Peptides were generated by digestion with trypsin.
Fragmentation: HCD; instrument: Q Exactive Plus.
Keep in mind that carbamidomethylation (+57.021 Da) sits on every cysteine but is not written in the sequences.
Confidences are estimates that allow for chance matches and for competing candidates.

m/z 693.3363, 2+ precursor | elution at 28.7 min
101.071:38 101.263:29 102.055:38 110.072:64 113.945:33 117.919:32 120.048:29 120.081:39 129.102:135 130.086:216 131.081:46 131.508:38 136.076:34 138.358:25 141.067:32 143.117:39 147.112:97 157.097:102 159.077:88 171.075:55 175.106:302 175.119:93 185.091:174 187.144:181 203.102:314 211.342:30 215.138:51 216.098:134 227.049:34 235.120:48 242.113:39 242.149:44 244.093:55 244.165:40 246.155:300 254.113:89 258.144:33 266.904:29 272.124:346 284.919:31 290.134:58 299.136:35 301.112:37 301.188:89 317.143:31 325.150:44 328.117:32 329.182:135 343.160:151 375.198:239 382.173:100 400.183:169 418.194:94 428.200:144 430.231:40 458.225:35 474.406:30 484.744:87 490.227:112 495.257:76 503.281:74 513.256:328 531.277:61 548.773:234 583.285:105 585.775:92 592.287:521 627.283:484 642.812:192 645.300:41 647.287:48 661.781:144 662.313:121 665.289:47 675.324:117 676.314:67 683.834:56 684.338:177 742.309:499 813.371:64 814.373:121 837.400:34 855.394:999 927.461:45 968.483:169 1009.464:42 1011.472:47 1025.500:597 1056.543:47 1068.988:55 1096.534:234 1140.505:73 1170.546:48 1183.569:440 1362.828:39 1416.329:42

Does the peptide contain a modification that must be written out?
No, there is none to report.

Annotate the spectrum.
175.119 is y(1); 246.155 is y(2); 375.198 is y(3); 490.227 is y(4); 627.283 is y(5); 742.309 is y(6); 855.394 is y(7); 428.200 is y(7)++; 968.483 is y(8); 484.744 is y(8)++; 1025.500 is y(9); 513.256 is y(9)++; 1096.534 is y(10); 548.773 is y(10)++; 1183.569 is y(11); 592.287 is y(11)++; 642.812 is y(12)++; 203.102 is b(2); 290.134 is b(3); 418.194 is b(5); 531.277 is b(6); 1011.472 is b(10); 1140.505 is b(11); 583.285 is y(11)-H2O++; 185.091 is b(2)-H2O; 272.124 is b(3)-H2O; 343.160 is b(4)-H2O; 400.183 is b(5)-H2O; 175.106 is a(2); 503.281 is a(6); 131.081 is internal-SA-CO; 141.067 is internal-SA-H2O; 159.077 is internal-SA; 216.098 is internal-SAG; 242.149 is internal-AGI; 317.143 is internal-TSAG; 329.182 is internal-SAGI; 102.055 is E immonium; 110.072 is H immonium

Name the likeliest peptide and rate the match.
TTSAGIIDHDEAR 0.99